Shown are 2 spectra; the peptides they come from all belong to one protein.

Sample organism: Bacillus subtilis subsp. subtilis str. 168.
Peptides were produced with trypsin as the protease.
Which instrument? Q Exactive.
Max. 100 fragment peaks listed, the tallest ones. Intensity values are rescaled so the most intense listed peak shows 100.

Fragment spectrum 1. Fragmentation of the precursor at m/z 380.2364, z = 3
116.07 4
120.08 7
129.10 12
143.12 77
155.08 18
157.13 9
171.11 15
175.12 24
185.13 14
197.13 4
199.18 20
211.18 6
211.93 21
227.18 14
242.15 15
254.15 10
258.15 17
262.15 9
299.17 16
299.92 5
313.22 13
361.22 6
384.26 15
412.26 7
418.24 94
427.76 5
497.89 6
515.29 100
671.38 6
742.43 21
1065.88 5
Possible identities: {"GILLAGVPGVSR": "99%"}
Fragment ions:
y1 175.12
y2 262.15
y3 361.22
y4 418.24
y5 515.29
y5^2 258.15
y7 671.38
y8 742.43
b2 171.11
y6-NH3^2 299.17
a2 143.12
int. PG 155.08
int. LA-CO 157.13
int. LA 185.13
int. VP 197.13
int. IL-CO 199.18
int. IL 227.18
int. LAG 242.15
int. GVP 254.15

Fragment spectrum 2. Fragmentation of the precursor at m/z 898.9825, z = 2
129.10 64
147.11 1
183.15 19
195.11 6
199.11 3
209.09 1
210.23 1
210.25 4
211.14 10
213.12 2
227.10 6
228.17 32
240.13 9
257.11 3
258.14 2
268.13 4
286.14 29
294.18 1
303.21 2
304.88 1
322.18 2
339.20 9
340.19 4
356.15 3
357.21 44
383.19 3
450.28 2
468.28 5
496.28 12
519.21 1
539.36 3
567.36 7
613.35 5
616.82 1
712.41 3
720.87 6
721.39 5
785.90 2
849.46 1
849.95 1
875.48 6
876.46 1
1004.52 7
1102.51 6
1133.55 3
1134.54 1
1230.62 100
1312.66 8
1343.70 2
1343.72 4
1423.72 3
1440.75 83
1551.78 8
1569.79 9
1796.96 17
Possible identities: {"VKEPLPEEYVYFRK": "99%"}
Fragment ions:
y1 147.11
y2 303.21
y3 450.28
y4 613.35
y5 712.41
y6 875.48
y7 1004.52
y8 1133.55
y9 1230.62
y10 1343.70
y11 1440.75
y11^2 720.87
y12 1569.79
y13^2 849.46
b2 228.17
b3 357.21
b5 567.36
y1-H2O 129.10
y11-NH3 1423.72
y12-H2O 1551.78
b2-NH3 211.14
b3-H2O 339.20
b3-NH3 340.19
a5 539.36
prec 1796.96
int. EP-CO 199.11
int. EP-H2O 209.09
int. EP 227.10
int. KE-H2O 240.13
int. KE 258.14
int. PEE 356.15
int. KEPL 468.28
int. PEEY 519.21

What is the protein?
Alanine dehydrogenase (ald, Q08352).

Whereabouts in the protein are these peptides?
VKEPLPEEYVYFRK (73-86), GILLAGVPGVSR (155-166).

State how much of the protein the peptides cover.
7% of the sequence (26 out of 378 residues).